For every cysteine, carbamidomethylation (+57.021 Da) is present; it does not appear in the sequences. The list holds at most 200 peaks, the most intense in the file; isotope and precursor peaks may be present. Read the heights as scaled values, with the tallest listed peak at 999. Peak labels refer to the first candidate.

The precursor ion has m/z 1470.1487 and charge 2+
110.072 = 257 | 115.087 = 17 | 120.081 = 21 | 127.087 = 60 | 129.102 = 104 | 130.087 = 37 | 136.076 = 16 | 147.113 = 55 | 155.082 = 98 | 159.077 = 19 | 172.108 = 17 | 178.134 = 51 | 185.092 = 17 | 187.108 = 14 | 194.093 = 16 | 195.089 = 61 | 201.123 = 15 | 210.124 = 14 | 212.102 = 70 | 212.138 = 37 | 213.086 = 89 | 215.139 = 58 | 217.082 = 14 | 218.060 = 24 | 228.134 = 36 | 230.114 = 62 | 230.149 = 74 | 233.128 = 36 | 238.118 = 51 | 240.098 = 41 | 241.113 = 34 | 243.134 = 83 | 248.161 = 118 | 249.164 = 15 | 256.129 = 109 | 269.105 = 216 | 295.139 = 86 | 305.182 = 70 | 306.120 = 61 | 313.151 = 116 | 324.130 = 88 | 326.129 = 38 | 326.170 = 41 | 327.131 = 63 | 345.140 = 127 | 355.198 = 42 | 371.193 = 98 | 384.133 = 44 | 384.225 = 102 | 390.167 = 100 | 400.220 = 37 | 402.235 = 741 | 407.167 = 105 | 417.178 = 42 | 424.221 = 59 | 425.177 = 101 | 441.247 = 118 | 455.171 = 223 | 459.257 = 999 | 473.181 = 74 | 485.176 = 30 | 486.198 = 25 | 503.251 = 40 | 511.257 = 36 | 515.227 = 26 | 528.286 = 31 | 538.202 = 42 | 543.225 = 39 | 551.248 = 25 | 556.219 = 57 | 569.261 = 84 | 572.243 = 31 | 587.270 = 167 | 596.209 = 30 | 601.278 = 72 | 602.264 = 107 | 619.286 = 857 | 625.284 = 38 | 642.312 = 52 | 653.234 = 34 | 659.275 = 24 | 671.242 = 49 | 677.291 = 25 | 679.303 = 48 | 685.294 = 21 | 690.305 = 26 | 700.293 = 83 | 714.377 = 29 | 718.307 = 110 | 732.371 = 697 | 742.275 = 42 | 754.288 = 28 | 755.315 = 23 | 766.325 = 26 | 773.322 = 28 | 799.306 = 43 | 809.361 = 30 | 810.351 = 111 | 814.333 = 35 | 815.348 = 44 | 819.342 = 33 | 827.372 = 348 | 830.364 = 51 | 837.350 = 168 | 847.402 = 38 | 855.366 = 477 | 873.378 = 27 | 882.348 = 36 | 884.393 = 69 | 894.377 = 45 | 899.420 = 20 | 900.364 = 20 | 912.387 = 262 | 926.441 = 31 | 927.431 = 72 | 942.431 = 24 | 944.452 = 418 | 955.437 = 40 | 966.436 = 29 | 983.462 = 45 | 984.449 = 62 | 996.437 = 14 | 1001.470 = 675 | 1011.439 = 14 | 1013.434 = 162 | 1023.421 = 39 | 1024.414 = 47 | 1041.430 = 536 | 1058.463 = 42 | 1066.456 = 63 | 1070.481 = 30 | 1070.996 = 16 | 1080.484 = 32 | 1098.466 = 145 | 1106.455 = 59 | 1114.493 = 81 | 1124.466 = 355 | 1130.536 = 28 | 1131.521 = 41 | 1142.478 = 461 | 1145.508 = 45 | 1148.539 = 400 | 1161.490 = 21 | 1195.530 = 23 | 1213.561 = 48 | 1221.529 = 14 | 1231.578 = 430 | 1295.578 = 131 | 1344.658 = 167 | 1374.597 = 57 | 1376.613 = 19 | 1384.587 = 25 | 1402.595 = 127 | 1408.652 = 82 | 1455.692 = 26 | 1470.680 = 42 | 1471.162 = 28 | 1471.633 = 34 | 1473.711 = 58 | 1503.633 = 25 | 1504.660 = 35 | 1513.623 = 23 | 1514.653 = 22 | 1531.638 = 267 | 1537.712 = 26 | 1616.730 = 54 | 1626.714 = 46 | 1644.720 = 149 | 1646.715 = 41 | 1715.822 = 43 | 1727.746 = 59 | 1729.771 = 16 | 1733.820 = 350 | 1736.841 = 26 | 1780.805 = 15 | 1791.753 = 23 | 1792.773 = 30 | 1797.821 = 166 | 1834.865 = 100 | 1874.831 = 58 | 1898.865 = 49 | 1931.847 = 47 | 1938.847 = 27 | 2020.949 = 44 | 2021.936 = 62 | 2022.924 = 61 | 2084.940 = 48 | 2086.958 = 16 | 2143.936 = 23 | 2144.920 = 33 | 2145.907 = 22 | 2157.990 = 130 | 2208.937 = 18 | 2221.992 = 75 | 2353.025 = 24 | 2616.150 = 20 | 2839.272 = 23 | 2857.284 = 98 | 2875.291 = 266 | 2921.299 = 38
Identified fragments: y1 (147.113), y2 (248.161), y3 (305.182), y4 (402.235), y5 (459.257), y6 (619.286), y7 (732.371), y8 (847.402), y9 (944.452), y10 (1001.470), y11 (1148.539), y12 (1295.578), y13 (1408.652), y14 (1537.712), y16 (1797.821), y16^2 (899.420), y17 (1898.865), y19 (2084.940), y20 (2221.992), y21 (2353.025), b2 (243.134), b3 (371.193), b5 (587.270), b6 (718.307), b7 (855.366), b8 (912.387), b9 (1041.430), b10 (1142.478), b12 (1402.595), b13 (1531.638), b13^2 (766.325), b14 (1644.720), b15 (1791.753), y1-18 (129.102), y1-17 (130.087), y2-18 (230.149), y4-18 (384.225), y5-18 (441.247), y6-18 (601.278), y6-17 (602.264), y8-17 (830.364), y9-18 (926.441), y9-17 (927.431), y10-18 (983.462), y10-17 (984.449), y11-18 (1130.536), y11-17 (1131.521), y12-64 (1231.578), y13-64 (1344.658), y14-64 (1473.711), y16-64 (1733.820), y16-17 (1780.805), y17-64 (1834.865), y20-64 (2157.990), b5-18 (569.261), b6-18 (700.293), b7-18 (837.350), b8-18 (894.377), b9-18 (1023.421), b9-17 (1024.414), b10-18 (1124.466), b11-18 (1221.529), b12-18 (1384.587), b13-18 (1513.623), b14-18 (1626.714), b16-64 (1874.831), b17-64 (1931.847), b19-64 (2143.936), a2 (215.139), a7 (827.372), a8 (884.393), a9 (1013.434), a12 (1374.597), a13 (1503.633), a14 (1616.730), internal-GP-28 (127.087), internal-GP (155.082), internal-GT (159.077), internal-PD-28 (185.092), internal-HG (195.089), internal-GPG (212.102), internal-PD (213.086), internal-TD (217.082), internal-CG (218.060), internal-QT (230.114), internal-PGT-18 (238.118), internal-MH-28 (241.113), internal-PGT (256.129), internal-MH (269.105), internal-HGE-18 (306.120), internal-GPGT (313.151), internal-HGE (324.130), internal-MHG (326.129), internal-PDI (326.170), internal-QTD-18 (327.131), internal-QTD (345.140), internal-DMH (384.133), internal-PYE (390.167), internal-FGPD (417.178), internal-HGET (425.177), internal-MHGE (455.171), internal-PYEI (503.251), internal-PDICG (543.225), imm(H) (110.072), imm(F) (120.081), imm(Y) (136.076), y2 M+1 (249.164)
Potential peptides:
- LEQTDMHGETPYEIM(+15.99)FGPDICGPGTK, confident
Elemental formula: C126H191N31O44S3; Mass error: +0.2 ppm; Intensity explained: 80%; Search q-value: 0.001; From protein: Calreticulin (LOC118281274, A0A2H1WNA6); Observed mass: 2938.283 Da; Stretches of unproven order: L1-E2, T4-D5, P11-Y12

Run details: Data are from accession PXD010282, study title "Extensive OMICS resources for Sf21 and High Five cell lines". Species in the dataset: Spodoptera frugiperda and Trichoplusia ni. Conditions of this sample: strain: Sf21; material: cells; extract: tryptic peptides, high pH reversed-phase prefractionated; method: MaxQuant Andromeda peak list, HCD FTMS. Proteolytic enzyme: trypsin. Note that fragments of known charge are reported as if singly charged.